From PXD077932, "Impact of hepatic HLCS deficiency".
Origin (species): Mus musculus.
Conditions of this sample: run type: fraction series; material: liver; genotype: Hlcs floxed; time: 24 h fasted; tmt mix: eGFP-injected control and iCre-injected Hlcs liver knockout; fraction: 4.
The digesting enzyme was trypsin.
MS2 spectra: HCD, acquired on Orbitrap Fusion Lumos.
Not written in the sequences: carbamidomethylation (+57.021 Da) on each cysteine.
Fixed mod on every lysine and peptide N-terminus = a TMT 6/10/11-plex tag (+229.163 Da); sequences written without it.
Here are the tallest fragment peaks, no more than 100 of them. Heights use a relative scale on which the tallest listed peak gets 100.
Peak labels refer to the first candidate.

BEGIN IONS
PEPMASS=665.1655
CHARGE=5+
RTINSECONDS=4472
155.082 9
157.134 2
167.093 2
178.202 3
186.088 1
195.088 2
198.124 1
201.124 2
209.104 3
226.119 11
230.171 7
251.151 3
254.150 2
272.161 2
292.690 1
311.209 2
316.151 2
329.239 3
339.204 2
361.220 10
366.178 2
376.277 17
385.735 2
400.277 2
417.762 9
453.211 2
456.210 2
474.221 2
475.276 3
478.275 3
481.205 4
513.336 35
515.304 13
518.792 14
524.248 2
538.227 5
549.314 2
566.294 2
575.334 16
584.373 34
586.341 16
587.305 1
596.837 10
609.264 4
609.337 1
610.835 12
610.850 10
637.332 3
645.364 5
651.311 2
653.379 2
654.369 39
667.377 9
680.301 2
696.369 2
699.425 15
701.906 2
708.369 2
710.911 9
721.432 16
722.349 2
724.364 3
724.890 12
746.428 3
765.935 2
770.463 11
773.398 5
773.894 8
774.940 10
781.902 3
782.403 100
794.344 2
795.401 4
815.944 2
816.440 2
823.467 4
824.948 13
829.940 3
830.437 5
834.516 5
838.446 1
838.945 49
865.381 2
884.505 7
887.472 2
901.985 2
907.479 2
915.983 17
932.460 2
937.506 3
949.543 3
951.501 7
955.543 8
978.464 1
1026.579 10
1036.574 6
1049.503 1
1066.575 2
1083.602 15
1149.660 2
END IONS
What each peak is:
m/z 376.277: y1+ +K
m/z 513.336: y2+ +H
m/z 584.373: y3+ +A
m/z 292.690: y3++
m/z 721.432: y4+ +H
m/z 361.220: y4++
m/z 834.516: y5+ +L
m/z 417.762: y5++
m/z 949.543: y6+ +D
m/z 475.276: y6++
m/z 1036.574: y7+ +S
m/z 518.792: y7++
m/z 1149.660: y8+ +L
m/z 575.334: y8++
m/z 610.850: y9++ +A
m/z 654.369: y10++ +S
m/z 710.911: y11++ +L
m/z 746.428: y12++ +A
m/z 774.940: y13++ +G
m/z 823.467: y14++ +P
m/z 549.314: y14+++
m/z 329.239: b1+ +V
m/z 400.277: b2+ +A
m/z 515.304: b3+ +D
m/z 586.341: b4+ +A
m/z 699.425: b5+ +L
m/z 770.463: b6+ +A
m/z 884.505: b7+ +N
m/z 955.543: b8+ +A
m/z 1026.579: b9+ +A
m/z 1083.602: b10+ +G
m/z 610.835: b11++ +H
m/z 667.377: b12++ +L
m/z 724.890: b13++ +D
m/z 782.403: b14++ +D
m/z 838.945: b15++ +L
m/z 887.472: b16++ +P
m/z 915.983: b17++ +G
m/z 951.501: b18++ +A
m/z 645.364: y10-H2O++
m/z 701.906: y11-H2O++
m/z 765.935: y13-H2O++
m/z 1066.575: b10-NH3+
m/z 773.398: b14-H2O++
m/z 773.894: b14-NH3++
m/z 829.940: b15-H2O++
m/z 830.437: b15-NH3++
m/z 155.082: int PG
m/z 167.093: int GH-CO
m/z 186.088: int AN
m/z 195.088: int GH
m/z 201.124: int LS
m/z 209.104: int HA
m/z 226.119: int PGA
m/z 251.151: int HL
m/z 254.150: int ALS-H2O
m/z 272.161: int ALS
m/z 316.151: int LSD
m/z 339.204: int LPGA
m/z 366.178: int HLD
m/z 453.211: int SDLH
m/z 481.205: int HLDD
m/z 230.171: intact tag
Proposed sequence: VADALANAAGHLDDLPGALSALSDLHAHK (very strong, 99%)
Modified residues: only the fixed ones | Molecular formula: C140[13C]8H239N39[15N]2O45 | Theoretical neutral mass: 3320.7883 Da | Precursor mass error: +0.9 ppm | Intensity explained: 87% | Cleavages seen: 28 of 28 | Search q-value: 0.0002 | Stretches of unproven order: none